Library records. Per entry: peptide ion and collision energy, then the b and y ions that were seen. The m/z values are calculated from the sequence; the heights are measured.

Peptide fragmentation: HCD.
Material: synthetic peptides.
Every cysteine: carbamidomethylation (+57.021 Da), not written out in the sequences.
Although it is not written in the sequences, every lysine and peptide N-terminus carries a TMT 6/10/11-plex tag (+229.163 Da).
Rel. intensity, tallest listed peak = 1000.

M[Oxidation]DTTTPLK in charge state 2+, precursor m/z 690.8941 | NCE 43
#1 376.276|930 <y1>
#2 377.206|40 <b1>
#3 489.360|90 <y2>
#4 492.233|40 <b2>
#5 586.413|1000 <y3>
#6 593.280|20 <b3>
#7 687.460|180 <y4>
#8 694.328|20 <b4>
#9 788.508|150 <y5>
#10 795.376|10 <b5>
#11 889.556|100 <y6>
#12 1004.583|50 <y7>

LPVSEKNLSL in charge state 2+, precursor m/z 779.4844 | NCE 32
#1 343.254|1000 <b1>
#2 440.307|20 <b2>
#3 539.375|40 <b3>
#4 556.858|40 <b6(2+)>
#5 608.361|110 <y9(2+)>
#6 613.879|110 <b7(2+)>
#7 626.407|20 <b4>
#8 670.421|180 <b8(2+)>
#9 713.937|170 <b9(2+)>
#10 755.450|30 <b5>
#11 803.519|50 <y5>
#12 932.561|20 <y6>
#13 1019.593|50 <y7>
#14 1118.662|10 <y8>
#15 1215.715|410 <y9>

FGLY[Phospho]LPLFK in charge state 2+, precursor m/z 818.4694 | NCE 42
#1 376.276|790 <y1>
#2 377.239|610 <b1>
#3 434.260|780 <b2>
#4 523.344|650 <y2>
#5 547.344|870 <b3>
#6 636.428|120 <y3>
#7 733.481|1000 <y4>
#8 790.374|650 <b4>
#9 846.565|130 <y5>
#10 903.458|240 <b5>
#11 1000.511|20 <b6>
#12 1113.595|30 <b7>
#13 1259.700|20 <y8>
#14 1260.663|20 <b8>

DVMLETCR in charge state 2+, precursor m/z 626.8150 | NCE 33
#1 175.119|950 <y1>
#2 335.150|140 <y2>
#3 345.197|1000 <b1>
#4 436.197|840 <y3>
#5 444.266|470 <b2>
#6 565.240|130 <y4>
#7 575.306|710 <b3>
#8 678.324|170 <y5>
#9 688.390|490 <b4>
#10 809.364|260 <y6>
#11 817.433|720 <b5>
#12 908.433|430 <y7>
#13 918.480|220 <b6>
#14 1078.511|100 <b7>

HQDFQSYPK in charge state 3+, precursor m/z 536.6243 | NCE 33
#1 237.168|200 <y2(2+)>
#2 248.147|10 <b2(2+)>
#3 305.661|230 <b3(2+)>
#4 318.700|20 <y3(2+)>
#5 367.229|70 <b1>
#6 376.276|130 <y1>
#7 379.195|120 <b4(2+)>
#8 443.224|210 <b5(2+)>
#9 473.328|1000 <y2>
#10 486.740|160 <b6(2+)>
#11 495.288|40 <b2>
#12 610.315|160 <b3>
#13 636.392|60 <y3>
#14 723.424|140 <y4>
#15 757.383|130 <b4>
#16 851.482|20 <y5>
#17 885.442|40 <b5>
#18 972.474|50 <b6>
#19 1135.537|10 <b7>

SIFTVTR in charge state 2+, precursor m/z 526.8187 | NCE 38
#1 175.119|1000 <y1>
#2 276.167|90 <y2>
#3 317.202|310 <b1>
#4 375.235|50 <y3>
#5 430.286|300 <b2>
#6 476.283|80 <y4>
#7 577.355|350 <b3>
#8 623.351|160 <y5>
#9 678.402|620 <b4>
#10 736.435|120 <y6>
#11 777.471|250 <b5>
#12 878.518|130 <b6>

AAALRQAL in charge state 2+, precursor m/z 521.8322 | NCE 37
#1 132.102|220 <y1>
#2 203.139|170 <y2>
#3 301.207|290 <b1>
#4 331.198|40 <y3>
#5 356.737|880 <b5(2+)>
#6 372.244|260 <b2>
#7 420.766|220 <b6(2+)>
#8 443.282|1000 <b3>
#9 456.285|240 <b7(2+)>
#10 487.299|70 <y4>
#11 556.366|660 <b4>
#12 600.383|50 <y5>
#13 671.420|140 <y6>
#14 712.467|90 <b5>
#15 742.457|320 <y7>

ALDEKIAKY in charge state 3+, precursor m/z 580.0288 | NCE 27
#1 182.081|20 <y1>
#2 301.207|60 <b1>
#3 362.234|20 <y4(2+)>
#4 414.291|30 <b2>
#5 508.313|80 <b5(2+)>
#6 529.318|440 <b3>
#7 539.339|40 <y2>
#8 540.863|150 <y5(2+)>
#9 564.855|130 <b6(2+)>
#10 600.374|60 <b7(2+)>
#11 605.384|1000 <y6(2+)>
#12 610.376|90 <y3>
#13 658.361|70 <b4>
#14 662.897|60 <y7(2+)>
#15 719.440|130 <y8(2+)>
#16 723.460|40 <y4>

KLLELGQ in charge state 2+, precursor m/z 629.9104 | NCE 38
#1 147.076|130 <y1>
#2 204.098|120 <y2>
#3 317.182|20 <y3>
#4 471.823|1000 <b4(2+)>
#5 528.365|280 <b5(2+)>
#6 556.876|260 <b6(2+)>
#7 587.428|90 <b1>
#8 700.512|60 <b2>
#9 813.596|50 <b3>
#10 942.639|110 <b4>
#11 1055.723|20 <b5>
#12 1112.744|30 <b6>

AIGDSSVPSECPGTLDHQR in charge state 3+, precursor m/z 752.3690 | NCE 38
#1 175.119|550 <y1>
#2 301.207|540 <b1>
#3 303.178|130 <y2>
#4 414.291|360 <b2>
#5 440.236|940 <y3>
#6 462.238|30 <y8(2+)>
#7 471.313|230 <b3>
#8 555.263|110 <y4>
#9 586.340|1000 <b4>
#10 668.347|80 <y5>
#11 673.372|570 <b5>
#12 760.404|790 <b6>
#13 769.395|60 <y6>
#14 826.417|160 <y7>
#15 859.472|170 <b7>
#16 923.469|430 <y8>
#17 1083.500|90 <y9>
#18 1299.575|40 <y11>
#19 1396.627|70 <y12>

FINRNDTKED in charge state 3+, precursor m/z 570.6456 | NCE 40
#1 134.045|60 <y1>
#2 377.239|580 <b1>
#3 380.737|200 <b4(2+)>
#4 437.758|120 <b5(2+)>
#5 490.323|440 <b2>
#6 495.272|1000 <b6(2+)>
#7 545.796|50 <b7(2+)>
#8 553.786|40 <y7(2+)>
#9 604.366|340 <b3>
#10 610.807|70 <y8(2+)>
#11 620.345|270 <y3>
#12 667.349|120 <y9(2+)>
#13 721.393|650 <y4>
#14 836.420|200 <y5>
#15 950.463|120 <y6>
#16 989.537|70 <b6>
#17 1090.584|40 <b7>

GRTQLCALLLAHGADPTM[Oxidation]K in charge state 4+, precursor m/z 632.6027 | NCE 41
#1 312.683|30 <y3(2+)>
#2 361.209|50 <y4(2+)>
#3 376.276|220 <y1>
#4 393.245|10 <b5(2+)>
#5 473.261|90 <b6(2+)>
#6 508.779|310 <b7(2+)>
#7 521.971|30 <b12(3+)>
#8 523.311|50 <y2>
#9 540.978|90 <b13(3+)>
#10 544.340|10 <b3>
#11 564.657|20 <b14(3+)>
#12 565.321|840 <b8(2+)>
#13 603.000|100 <b15(3+)>
#14 621.863|1000 <b9(2+)>
#15 624.359|60 <y3>
#16 678.405|470 <b10(2+)>
#17 713.924|300 <b11(2+)>
#18 721.412|110 <y4>
#19 836.439|20 <y5>
#20 903.996|10 <b15(2+)>
#21 964.497|20 <y7>
#22 1016.551|30 <b7>
#23 1129.635|50 <b8>
#24 1242.719|40 <b9>
#25 1426.840|10 <b11>

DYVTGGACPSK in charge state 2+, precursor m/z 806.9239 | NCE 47
#1 345.197|1000 <b1>
#2 376.276|140 <y1>
#3 463.308|50 <y2>
#4 508.260|330 <b2>
#5 560.361|140 <y3>
#6 607.329|100 <b3>
#7 708.377|30 <b4>
#8 720.391|30 <y4>
#9 765.398|40 <b5>
#10 822.419|70 <b6>
#11 893.457|20 <b7>